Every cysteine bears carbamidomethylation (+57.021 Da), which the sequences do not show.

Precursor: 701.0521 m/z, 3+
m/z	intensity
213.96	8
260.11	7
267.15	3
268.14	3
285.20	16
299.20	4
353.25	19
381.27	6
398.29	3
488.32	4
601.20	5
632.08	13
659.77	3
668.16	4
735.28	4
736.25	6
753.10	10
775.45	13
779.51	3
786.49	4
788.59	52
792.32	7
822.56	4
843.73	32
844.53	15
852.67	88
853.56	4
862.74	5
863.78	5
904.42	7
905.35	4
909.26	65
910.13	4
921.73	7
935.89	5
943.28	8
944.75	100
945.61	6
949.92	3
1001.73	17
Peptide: VNALQAELTEKESSLIDLK (high, 99%)
PTMs: none
Chemical formula: C91H157N23O33
Theoretical neutral mass: 2100.1314 Da
Precursor error: +1.5 ppm
Explained intensity: 77%
Bonds covered: 12 of 18
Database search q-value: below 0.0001
Residues whose order the peaks leave open: E7-L8, T9-K11, I16-D17, L18-K19
Identified fragments:
| m/z | ion |
|---|---|
| 213.96 | b2 |
| 260.11 | y2 |
| 267.15 | b3-H2O |
| 285.20 | b3 |
| 398.29 | b4 |
| 488.32 | y4 |
| 601.20 | y5 |
| 632.08 | y11 2+ |
| 753.10 | y13 2+ |
| 775.45 | y7 |
| 788.59 | y14 2+ |
| 843.73 | y15-H2O 2+ or y15-NH3 2+ |
| 852.67 | y15 2+ |
| 904.42 | y8 |
| 905.35 | y8 isotope |
| 909.26 | y16 2+ |
| 944.75 | y17 2+ |
| 1001.73 | y18 2+ |

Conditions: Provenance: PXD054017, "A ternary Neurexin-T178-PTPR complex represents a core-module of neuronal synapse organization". Organisms in this study: Mus musculus and Rattus norvegicus. Protease for the digest: trypsin. The fragment scans are low resolution (about ±0.5 m/z).